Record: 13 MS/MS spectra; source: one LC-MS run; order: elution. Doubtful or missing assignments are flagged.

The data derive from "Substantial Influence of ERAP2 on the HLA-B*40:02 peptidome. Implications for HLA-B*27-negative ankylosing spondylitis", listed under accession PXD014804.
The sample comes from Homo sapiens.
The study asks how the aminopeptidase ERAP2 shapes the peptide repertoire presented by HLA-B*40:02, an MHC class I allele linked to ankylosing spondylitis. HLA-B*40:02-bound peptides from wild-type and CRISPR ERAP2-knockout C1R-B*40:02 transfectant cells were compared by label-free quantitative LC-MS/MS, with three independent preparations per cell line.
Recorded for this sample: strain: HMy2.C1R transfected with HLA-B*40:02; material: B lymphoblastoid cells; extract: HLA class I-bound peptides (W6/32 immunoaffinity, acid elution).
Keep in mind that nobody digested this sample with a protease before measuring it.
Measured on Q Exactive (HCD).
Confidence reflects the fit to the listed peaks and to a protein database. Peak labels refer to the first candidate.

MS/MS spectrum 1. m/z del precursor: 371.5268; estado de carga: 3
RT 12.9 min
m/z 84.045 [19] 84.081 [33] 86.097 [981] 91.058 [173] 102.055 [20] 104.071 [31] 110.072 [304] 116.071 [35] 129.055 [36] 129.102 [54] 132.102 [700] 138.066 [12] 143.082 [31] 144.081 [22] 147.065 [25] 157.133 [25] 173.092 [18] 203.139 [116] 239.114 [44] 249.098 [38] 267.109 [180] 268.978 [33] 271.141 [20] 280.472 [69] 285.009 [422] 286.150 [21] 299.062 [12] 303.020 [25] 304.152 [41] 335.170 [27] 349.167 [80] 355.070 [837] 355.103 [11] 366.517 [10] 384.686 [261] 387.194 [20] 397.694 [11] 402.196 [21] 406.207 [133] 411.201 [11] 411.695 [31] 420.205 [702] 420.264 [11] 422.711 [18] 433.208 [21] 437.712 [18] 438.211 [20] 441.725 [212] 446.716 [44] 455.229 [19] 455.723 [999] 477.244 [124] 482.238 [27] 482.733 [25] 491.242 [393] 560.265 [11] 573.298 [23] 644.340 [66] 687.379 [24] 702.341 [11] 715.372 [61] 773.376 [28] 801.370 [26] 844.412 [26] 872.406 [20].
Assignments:
132.10  y1
203.14  y2
267.11  b2
560.27  b4
349.17  b5(2+)
384.69  b6(2+)
420.21  b7(2+)
455.72  b8(2+)
491.24  b9(2+)
249.10  b2-H2O
411.20  b7-H2O(2+)
411.70  b7-NH3(2+)
446.72  b8-H2O(2+)
482.24  b9-H2O(2+)
482.73  b9-NH3(2+)
239.11  a2
143.08  internal AA
84.05  imm. E-H2O
86.10  imm. L/I
102.06  imm. E
110.07  imm. H
Sequence: HEHRHAAAAL, secure, 99%
Mods: none | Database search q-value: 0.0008

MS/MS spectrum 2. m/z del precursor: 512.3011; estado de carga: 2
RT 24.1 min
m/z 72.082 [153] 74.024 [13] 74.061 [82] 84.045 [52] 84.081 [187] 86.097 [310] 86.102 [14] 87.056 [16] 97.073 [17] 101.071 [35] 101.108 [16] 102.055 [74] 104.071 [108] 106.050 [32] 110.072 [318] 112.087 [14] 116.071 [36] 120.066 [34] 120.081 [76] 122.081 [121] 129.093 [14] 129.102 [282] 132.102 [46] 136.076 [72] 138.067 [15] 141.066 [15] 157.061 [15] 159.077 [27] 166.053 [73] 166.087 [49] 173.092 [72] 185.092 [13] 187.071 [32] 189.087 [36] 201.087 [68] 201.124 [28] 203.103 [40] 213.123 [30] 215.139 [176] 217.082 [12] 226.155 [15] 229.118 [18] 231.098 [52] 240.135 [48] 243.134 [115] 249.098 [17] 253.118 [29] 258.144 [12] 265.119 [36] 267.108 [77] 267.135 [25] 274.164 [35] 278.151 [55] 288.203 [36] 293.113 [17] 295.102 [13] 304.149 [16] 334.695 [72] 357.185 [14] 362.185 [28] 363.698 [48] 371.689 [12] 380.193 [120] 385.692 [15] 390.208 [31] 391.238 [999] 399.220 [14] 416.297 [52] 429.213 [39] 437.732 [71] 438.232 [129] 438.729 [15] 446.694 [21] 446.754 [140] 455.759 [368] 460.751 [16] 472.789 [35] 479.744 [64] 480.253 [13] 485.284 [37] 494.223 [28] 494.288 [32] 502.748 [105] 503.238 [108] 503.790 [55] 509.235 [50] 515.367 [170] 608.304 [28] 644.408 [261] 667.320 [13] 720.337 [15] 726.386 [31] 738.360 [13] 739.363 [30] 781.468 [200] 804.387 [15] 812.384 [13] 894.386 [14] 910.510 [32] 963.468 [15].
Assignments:
132.10  y1
288.20  y2
416.30  y3
515.37  y4
644.41  y5
781.47  y6
391.24  y6(2+)
910.51  y7
455.76  y7(2+)
243.13  b2
380.19  b3
509.24  b4
608.30  b5
446.75  b7(2+)
362.19  b3-H2O
215.14  a2
503.79  parent-NH3(2+)
201.12  internal EV-CO
229.12  internal EV
249.10  internal EH-H2O
267.11  internal EH
72.08  imm. V
84.05  imm. E-H2O
84.08  imm. K-NH3
86.10  imm. L/I
101.11  imm. K
102.06  imm. E
110.07  imm. H
112.09  imm. R-NH3
Sequence: LEHEVKRL, secure, 99%
Mods: none | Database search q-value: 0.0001

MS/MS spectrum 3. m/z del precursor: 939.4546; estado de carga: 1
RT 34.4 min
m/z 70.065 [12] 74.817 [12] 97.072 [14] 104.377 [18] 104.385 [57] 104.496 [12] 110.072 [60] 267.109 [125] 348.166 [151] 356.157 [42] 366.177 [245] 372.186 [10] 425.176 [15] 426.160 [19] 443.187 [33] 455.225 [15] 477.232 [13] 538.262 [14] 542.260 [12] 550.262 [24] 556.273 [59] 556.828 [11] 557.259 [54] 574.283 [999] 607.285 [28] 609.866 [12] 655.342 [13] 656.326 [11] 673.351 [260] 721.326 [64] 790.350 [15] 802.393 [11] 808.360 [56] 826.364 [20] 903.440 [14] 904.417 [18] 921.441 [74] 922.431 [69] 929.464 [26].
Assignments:
477.23  y5
574.28  y6
673.35  y7
802.39  y8
267.11  b2
366.18  b3
550.26  b5
607.29  b6
721.33  b7
808.36  b8
372.19  y4-H2O
556.27  y6-H2O
557.26  y6-NH3
655.34  y7-H2O
656.33  y7-NH3
790.35  b8-H2O
921.44  parent-H2O
922.43  parent-NH3
356.16  internal PSGN
443.19  internal PSGNS
70.07  imm. P
110.07  imm. H
Sequence: HEVPSGNSL, secure, 99%
Mods: none | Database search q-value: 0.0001

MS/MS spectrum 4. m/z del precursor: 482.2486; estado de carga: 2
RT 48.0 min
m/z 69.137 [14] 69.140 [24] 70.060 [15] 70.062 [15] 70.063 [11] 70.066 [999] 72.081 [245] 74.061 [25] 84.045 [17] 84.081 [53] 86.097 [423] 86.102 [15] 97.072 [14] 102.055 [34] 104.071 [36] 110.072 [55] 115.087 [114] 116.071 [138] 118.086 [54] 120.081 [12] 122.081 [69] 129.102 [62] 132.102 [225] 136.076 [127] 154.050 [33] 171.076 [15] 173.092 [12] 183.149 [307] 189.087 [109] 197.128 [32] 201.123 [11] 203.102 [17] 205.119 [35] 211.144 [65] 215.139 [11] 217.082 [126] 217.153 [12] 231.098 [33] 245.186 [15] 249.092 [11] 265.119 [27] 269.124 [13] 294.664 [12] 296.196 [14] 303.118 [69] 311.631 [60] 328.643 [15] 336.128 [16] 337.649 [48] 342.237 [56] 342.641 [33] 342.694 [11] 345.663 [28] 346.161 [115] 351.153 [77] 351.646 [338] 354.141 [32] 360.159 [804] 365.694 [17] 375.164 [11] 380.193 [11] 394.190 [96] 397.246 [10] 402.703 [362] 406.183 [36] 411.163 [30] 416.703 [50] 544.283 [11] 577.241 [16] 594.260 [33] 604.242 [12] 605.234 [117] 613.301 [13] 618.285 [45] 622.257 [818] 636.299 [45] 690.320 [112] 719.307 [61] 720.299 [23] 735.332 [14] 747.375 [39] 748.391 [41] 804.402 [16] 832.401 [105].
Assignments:
132.10  y1
245.19  y2
342.24  y3
217.08  b2
354.14  b3
411.16  b4
622.26  b6
311.63  b6(2+)
719.31  b7
360.16  b7(2+)
832.40  b8
416.70  b8(2+)
365.69  y7-NH3(2+)
336.13  b3-H2O
604.24  b6-H2O
605.23  b6-NH3
303.12  b6-NH3(2+)
351.15  b7-H2O(2+)
351.65  b7-NH3(2+)
189.09  a2
594.26  a6
804.40  a8
183.15  internal PI-CO
211.14  internal PI
269.12  internal GPN
406.18  internal HGPN
70.07  imm. P
84.05  imm. E-H2O
86.10  imm. L/I
102.06  imm. E
110.07  imm. H
Sequence: SEHGPNPIL, secure, 99%
Mods: none | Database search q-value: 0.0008

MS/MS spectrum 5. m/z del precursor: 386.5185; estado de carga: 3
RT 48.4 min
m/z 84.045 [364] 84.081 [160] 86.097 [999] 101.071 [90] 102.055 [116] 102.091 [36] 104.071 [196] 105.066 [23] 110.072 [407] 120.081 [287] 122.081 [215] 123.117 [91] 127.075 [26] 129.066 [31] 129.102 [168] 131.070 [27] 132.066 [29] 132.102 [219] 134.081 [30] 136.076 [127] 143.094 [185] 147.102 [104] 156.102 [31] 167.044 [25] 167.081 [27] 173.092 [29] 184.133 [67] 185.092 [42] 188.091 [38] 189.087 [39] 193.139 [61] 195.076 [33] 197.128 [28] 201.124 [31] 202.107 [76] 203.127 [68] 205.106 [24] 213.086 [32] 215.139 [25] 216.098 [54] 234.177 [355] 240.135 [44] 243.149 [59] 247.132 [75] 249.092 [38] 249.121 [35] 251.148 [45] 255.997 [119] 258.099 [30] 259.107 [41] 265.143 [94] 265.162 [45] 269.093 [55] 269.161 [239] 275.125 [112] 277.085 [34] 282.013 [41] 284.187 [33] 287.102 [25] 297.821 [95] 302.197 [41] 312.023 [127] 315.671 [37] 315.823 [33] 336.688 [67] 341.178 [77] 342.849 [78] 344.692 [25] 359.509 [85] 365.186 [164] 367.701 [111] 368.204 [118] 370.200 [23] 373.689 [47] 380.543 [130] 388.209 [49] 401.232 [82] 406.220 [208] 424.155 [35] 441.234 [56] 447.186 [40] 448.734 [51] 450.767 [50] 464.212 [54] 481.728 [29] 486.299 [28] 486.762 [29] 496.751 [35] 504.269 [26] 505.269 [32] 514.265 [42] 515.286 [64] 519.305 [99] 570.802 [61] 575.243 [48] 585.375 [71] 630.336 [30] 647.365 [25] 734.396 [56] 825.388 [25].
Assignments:
132.10  y1
269.16  y2
406.22  y3
519.31  y4
647.37  y5
734.40  y6
367.70  y6(2+)
441.23  y7(2+)
277.09  b2
424.16  b3
251.15  y2-H2O
388.21  y3-H2O
630.34  y5-NH3
315.67  y5-NH3(2+)
496.75  y8-H2O(2+)
213.09  b2-CH4SO
447.19  b4-CH4SO
575.24  b5-CH4SO
825.39  b7-CH4SO
249.09  a2
365.19  parent-CH4SO(3+)
84.05  imm. E-H2O
86.10  imm. L/I
101.07  imm. Q
102.06  imm. E
110.07  imm. H
120.08  imm. F
Sequence: M(+15.99)EFSQIHHL, secure, 99%
Mods: oxidation on M1 | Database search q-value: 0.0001

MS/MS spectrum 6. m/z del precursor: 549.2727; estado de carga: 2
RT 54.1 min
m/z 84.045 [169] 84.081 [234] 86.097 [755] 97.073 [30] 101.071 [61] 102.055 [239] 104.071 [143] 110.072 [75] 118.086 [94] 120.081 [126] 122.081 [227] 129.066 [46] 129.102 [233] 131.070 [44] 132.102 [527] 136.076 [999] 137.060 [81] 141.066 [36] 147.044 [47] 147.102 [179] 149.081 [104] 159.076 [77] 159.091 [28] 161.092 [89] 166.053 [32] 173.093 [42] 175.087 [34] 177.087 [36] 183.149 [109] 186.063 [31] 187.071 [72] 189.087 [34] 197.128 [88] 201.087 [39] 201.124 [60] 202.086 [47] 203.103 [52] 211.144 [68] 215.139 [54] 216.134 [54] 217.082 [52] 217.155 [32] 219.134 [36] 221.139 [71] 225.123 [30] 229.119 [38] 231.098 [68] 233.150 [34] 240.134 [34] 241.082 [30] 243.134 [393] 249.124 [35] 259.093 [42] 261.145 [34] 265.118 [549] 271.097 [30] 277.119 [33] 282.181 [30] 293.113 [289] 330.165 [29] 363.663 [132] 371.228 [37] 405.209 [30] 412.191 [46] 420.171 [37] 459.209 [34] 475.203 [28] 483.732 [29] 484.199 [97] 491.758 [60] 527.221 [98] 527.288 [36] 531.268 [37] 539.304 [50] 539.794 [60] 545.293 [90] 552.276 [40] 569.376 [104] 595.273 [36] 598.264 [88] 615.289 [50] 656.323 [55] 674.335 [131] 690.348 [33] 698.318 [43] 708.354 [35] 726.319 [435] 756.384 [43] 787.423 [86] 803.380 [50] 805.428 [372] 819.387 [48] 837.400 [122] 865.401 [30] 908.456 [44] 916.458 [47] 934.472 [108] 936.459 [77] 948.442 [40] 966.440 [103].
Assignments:
132.10  y1
261.15  y2
805.43  y7
934.47  y8
293.11  b2
595.27  b5
708.35  b6
837.40  b7
966.44  b8
243.13  y2-H2O
787.42  y7-H2O
916.46  y8-H2O
690.35  b6-H2O
819.39  b7-H2O
265.12  a2
189.09  internal ES-CO
201.12  internal SL
216.13  internal SK
217.08  internal ES
231.10  internal EE-CO
241.08  internal EE-H2O
259.09  internal EE
330.17  internal SLE
459.21  internal SLEE
84.05  imm. E-H2O
84.08  imm. K-NH3
86.10  imm. L/I
102.06  imm. E
136.08  imm. Y
Sequence: YESKSLEEL, secure, 99%
Mods: none | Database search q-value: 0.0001

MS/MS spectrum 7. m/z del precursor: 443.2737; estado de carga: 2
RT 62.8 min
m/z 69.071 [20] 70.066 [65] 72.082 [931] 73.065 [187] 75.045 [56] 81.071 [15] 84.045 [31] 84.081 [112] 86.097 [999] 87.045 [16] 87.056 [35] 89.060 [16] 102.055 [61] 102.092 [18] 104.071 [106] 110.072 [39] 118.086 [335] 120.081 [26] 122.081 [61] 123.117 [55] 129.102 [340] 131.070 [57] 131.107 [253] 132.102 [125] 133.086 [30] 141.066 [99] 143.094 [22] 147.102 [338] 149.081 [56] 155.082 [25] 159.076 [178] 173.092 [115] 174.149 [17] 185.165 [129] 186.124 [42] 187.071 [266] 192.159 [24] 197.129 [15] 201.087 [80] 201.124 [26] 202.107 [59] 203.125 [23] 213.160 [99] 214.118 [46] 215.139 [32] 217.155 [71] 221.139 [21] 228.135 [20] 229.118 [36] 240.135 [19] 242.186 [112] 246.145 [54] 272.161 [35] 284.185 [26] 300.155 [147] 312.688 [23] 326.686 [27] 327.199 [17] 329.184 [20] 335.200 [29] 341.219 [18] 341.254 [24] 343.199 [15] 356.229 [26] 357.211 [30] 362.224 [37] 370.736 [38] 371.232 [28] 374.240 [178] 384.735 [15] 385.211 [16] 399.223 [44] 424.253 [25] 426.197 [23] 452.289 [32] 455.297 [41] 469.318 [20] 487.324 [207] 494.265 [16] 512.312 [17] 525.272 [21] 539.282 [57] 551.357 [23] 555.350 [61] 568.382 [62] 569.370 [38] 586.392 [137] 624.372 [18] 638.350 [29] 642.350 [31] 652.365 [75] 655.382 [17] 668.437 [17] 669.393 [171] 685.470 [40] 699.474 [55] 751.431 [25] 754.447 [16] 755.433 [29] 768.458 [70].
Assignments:
132.10  y1
246.15  y2
374.24  y3
487.32  y4
586.39  y5
699.47  y6
187.07  b2
300.16  b3
399.22  b4
512.31  b5
754.45  b7
228.14  y2-H2O
229.12  y2-NH3
356.23  y3-H2O
357.21  y3-NH3
569.37  y5-NH3
159.08  a2
272.16  a3
371.23  a4
185.17  internal IV-CO
213.16  internal IV
242.19  internal IK
341.25  internal VIK
455.30  internal VIKN
72.08  imm. V
84.05  imm. E-H2O
84.08  imm. K-NH3
86.10  imm. L/I
87.06  imm. N
102.06  imm. E
Sequence: GEIVIKNL, secure, 99%
Mods: none | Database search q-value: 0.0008

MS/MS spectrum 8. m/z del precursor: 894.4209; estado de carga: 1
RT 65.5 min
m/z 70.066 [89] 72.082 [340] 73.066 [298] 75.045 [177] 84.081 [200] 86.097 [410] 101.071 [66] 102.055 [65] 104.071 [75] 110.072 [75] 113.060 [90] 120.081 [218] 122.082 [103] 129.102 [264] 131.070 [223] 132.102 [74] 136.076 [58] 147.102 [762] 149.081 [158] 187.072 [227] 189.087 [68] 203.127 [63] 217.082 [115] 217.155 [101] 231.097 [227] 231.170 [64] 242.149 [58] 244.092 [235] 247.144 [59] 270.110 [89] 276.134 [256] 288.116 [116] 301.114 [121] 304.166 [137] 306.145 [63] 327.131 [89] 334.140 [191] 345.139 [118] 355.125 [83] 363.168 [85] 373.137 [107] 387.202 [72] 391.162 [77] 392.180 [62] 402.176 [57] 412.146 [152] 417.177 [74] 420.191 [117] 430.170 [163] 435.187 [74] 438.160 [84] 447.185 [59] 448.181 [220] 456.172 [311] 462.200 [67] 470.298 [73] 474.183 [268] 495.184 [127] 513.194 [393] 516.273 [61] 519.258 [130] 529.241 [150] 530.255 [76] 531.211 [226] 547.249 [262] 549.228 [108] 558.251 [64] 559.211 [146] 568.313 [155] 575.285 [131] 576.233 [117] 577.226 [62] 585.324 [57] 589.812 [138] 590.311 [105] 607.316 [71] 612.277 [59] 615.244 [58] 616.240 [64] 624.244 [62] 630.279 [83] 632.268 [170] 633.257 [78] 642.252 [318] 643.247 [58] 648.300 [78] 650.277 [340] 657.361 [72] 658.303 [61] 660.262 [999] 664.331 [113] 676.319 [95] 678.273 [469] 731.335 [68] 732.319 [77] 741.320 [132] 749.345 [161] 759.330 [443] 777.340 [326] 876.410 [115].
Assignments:
217.16  y2
664.33  y7
231.10  b2
288.12  b3
345.14  b4
474.18  b5
678.27  b7
777.34  b8
327.13  b4-H2O
456.17  b5-H2O
513.19  b6-H2O
660.26  b7-H2O
759.33  b8-H2O
650.28  a7
749.35  a8
876.41  parent-H2O
244.09  internal EGG
301.11  internal GGEG
304.17  internal GFV
334.14  internal EGF
373.14  internal EGGE
391.16  internal GEGF
72.08  imm. V
102.06  imm. E
120.08  imm. F
Sequence: TEGGEGFVV, secure, 99%
Mods: none | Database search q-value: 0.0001

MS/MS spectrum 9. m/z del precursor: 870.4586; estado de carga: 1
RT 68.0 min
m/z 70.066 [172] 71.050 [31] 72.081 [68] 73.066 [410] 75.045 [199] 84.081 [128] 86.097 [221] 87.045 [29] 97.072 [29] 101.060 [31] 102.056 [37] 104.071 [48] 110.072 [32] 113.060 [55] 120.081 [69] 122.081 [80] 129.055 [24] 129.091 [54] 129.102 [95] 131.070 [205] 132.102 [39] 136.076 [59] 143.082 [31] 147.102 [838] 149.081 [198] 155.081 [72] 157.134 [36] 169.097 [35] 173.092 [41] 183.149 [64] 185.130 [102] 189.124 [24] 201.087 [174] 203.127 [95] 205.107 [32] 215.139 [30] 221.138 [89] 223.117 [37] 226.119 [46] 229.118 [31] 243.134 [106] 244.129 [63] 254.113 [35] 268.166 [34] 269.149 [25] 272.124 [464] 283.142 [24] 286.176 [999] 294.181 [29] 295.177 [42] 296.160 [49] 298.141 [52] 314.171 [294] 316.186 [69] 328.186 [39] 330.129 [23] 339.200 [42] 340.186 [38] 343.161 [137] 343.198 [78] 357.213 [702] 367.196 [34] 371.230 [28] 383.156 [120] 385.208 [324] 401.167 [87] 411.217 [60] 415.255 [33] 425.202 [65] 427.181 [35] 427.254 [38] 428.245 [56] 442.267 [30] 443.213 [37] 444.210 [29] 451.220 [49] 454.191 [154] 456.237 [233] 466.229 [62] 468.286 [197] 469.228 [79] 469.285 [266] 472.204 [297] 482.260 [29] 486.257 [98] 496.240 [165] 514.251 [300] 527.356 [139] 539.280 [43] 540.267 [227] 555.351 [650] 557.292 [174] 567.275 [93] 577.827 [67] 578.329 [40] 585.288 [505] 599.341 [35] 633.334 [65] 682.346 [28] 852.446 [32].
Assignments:
132.10  y1
286.18  y3
357.21  y4
557.29  y6
185.13  b2
314.17  b3
443.21  b4
514.25  b5
585.29  b6
268.17  y3-H2O
339.20  y4-H2O
539.28  y6-H2O
425.20  b4-H2O
496.24  b5-H2O
567.28  b6-H2O
157.13  a2
486.26  a5
852.45  parent-H2O
226.12  internal AGP
254.11  internal EAA-H2O
272.12  internal EAA
330.13  internal EEA
401.17  internal EEAA
70.07  imm. P
86.10  imm. L/I
102.06  imm. E
Sequence: ALEEAAGPL, favoured, 65% or VEVDAAPGL, outside chance, 25%
The evidence is split between these peptides.

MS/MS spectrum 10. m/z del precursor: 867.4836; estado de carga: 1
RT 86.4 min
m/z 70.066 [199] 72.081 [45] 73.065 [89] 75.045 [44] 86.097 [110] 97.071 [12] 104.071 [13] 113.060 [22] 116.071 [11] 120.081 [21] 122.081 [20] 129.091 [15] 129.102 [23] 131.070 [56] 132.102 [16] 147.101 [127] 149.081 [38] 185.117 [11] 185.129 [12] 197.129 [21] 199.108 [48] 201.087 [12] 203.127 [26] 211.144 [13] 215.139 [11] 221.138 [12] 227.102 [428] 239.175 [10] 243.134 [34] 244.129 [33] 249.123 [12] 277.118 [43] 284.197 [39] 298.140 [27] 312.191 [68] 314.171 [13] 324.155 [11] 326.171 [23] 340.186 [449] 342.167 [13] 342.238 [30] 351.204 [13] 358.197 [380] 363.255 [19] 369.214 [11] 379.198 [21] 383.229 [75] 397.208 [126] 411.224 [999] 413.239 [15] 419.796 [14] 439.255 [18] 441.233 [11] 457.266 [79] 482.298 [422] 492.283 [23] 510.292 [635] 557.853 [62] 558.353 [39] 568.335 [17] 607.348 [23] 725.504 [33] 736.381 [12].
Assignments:
132.10  y1
358.20  y3
457.27  y4
227.10  b2
340.19  b3
411.22  b4
510.29  b5
607.35  b6
736.38  b7
243.13  y2-H2O
439.26  y4-H2O
492.28  b5-H2O
199.11  a2
312.19  a3
383.23  a4
482.30  a5
185.13  internal IA
197.13  internal VP
284.20  internal IAV
314.17  internal EIA
326.17  internal VPE
397.21  internal AVPE
413.24  internal EIAV
70.07  imm. P
72.08  imm. V
86.10  imm. L/I
Sequence: PEIAVPEL, secure, 99%
Mods: none | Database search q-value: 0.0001

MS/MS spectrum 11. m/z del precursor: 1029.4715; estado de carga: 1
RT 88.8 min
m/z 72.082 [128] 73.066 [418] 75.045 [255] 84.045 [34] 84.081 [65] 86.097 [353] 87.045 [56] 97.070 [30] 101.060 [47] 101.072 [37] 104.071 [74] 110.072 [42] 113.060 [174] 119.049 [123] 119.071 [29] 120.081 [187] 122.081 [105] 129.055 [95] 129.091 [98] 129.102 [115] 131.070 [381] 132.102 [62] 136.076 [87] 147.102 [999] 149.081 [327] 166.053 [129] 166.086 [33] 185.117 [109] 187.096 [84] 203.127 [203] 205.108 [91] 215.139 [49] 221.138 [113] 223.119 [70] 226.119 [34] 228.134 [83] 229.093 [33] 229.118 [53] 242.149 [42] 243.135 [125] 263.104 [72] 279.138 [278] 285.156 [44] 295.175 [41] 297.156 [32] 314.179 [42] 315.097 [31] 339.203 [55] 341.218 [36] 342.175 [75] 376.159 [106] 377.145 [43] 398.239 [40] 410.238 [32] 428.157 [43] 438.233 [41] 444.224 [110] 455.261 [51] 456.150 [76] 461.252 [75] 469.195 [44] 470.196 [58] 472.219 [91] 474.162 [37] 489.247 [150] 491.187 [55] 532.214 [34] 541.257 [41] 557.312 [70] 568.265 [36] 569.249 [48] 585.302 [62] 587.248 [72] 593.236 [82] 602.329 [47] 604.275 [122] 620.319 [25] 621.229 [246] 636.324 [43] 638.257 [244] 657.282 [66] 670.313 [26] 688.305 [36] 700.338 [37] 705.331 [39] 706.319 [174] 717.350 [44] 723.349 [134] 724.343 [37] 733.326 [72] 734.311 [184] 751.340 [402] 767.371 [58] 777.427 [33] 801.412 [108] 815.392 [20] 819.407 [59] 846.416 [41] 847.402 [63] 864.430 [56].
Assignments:
166.05  y1
279.14  y2
620.32  y6
767.37  y7
263.10  b2
638.26  b6
751.34  b7
864.43  b8
215.14  y2-CH4SO
489.25  y4-NH3
621.23  b6-NH3
733.33  b7-H2O
734.31  b7-NH3
846.42  b8-H2O
847.40  b8-NH3
723.35  a7
229.09  internal GGN
285.16  internal GNI
341.22  internal NII
342.18  internal GGNI
376.16  internal FGGN
377.15  internal DFGG
398.24  internal GNII
86.10  imm. L/I
120.08  imm. F
Sequence: FDFGGNIIM(+15.99), secure, 99%
Mods: oxidation on M9 | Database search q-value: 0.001

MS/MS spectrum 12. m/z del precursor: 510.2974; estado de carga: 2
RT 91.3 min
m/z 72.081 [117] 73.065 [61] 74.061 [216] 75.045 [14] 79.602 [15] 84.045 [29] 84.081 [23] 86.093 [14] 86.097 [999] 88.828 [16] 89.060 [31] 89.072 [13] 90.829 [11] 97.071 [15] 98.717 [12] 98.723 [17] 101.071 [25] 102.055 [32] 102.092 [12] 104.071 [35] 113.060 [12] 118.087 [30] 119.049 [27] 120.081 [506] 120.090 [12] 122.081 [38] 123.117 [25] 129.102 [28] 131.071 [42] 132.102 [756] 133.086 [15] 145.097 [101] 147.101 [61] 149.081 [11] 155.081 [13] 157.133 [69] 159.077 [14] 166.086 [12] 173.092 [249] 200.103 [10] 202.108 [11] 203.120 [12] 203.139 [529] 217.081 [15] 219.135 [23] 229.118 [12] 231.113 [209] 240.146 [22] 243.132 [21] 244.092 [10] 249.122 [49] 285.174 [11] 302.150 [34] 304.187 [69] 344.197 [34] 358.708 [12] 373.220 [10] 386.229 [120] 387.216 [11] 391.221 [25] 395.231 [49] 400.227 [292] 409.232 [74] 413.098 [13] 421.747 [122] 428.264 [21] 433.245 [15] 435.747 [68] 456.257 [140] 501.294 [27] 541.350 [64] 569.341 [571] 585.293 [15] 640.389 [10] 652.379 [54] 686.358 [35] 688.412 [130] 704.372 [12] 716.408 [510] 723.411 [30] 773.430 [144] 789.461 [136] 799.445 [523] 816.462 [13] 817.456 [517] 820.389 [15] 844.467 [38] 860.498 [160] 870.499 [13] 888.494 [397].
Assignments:
132.10  y1
203.14  y2
304.19  y3
456.26  b4
569.34  b5
285.17  b5(2+)
716.41  b6
358.71  b6(2+)
817.46  b7
409.23  b7(2+)
888.49  b8
433.25  y4-H2O
799.45  b7-H2O
400.23  b7-H2O(2+)
435.75  b8-H2O(2+)
428.26  a4
688.41  a6
789.46  a7
860.50  a8
501.29  parent-H2O(2+)
145.10  internal TA-CO
155.08  internal TA-H2O
173.09  internal TA
231.11  internal FT-H2O
249.12  internal FT
74.06  imm. T
84.05  imm. E-H2O
86.10  imm. L/I
102.06  imm. E
120.08  imm. F
Sequence: REGLLFTAL, secure, 99%
Mods: none | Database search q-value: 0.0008

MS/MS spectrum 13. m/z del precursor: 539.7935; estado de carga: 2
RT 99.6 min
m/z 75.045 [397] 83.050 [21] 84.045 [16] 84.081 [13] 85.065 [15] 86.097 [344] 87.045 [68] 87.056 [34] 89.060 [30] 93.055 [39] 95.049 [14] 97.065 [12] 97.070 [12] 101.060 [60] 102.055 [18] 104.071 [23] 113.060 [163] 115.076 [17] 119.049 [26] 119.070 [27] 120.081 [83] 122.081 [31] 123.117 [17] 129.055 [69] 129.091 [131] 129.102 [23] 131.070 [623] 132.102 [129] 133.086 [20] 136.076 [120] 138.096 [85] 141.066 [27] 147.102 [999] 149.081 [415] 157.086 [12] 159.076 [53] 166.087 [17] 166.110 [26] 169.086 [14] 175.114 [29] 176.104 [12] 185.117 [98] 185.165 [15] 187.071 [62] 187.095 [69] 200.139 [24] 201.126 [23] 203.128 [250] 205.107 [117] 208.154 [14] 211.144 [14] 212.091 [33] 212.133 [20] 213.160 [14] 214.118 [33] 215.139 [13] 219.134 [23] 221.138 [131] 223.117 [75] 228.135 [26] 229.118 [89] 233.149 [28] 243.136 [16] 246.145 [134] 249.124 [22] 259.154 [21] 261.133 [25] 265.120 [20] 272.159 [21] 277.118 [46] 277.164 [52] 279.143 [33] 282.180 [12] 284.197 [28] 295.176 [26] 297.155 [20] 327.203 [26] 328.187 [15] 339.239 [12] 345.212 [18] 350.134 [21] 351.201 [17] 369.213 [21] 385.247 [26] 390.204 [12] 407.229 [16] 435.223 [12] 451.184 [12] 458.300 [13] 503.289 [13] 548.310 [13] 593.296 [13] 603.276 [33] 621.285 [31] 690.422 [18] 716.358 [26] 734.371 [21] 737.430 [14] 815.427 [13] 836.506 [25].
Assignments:
132.10  y1
246.15  y2
345.21  y3
458.30  y4
187.07  b2
350.13  b3
451.18  b4
621.29  b6
734.37  b7
228.14  y2-H2O
229.12  y2-NH3
327.20  y3-H2O
328.19  y3-NH3
603.28  b6-H2O
716.36  b7-H2O
815.43  b8-H2O
159.08  a2
593.30  a6
84.05  imm. E-H2O
86.10  imm. L/I
87.06  imm. N
102.06  imm. E
136.08  imm. Y
Sequence: GEYTGLLVNL, secure, 99%
Mods: none | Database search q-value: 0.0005